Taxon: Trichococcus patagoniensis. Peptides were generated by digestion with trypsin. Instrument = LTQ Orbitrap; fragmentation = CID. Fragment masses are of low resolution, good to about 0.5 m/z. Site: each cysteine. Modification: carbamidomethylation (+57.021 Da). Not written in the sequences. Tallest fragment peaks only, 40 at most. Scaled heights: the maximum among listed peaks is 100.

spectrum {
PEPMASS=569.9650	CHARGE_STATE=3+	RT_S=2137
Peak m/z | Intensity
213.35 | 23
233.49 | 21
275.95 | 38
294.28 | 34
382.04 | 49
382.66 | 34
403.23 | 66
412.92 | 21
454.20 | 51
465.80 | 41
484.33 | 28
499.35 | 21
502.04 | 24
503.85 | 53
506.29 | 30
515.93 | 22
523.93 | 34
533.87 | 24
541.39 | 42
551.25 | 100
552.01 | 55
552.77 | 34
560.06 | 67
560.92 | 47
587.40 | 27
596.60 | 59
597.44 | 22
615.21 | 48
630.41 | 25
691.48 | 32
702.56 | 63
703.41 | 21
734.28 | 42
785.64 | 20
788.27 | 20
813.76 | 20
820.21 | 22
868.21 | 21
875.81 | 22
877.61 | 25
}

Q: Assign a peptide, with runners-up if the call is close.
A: LQNKLDYMDALVER [almost certain, 99%]

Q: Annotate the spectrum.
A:
403.23,y3
587.40,y5
294.28,y5++
702.56,y6
734.28,y12++
484.33,b4
503.85,b8++
703.41,y6 iso1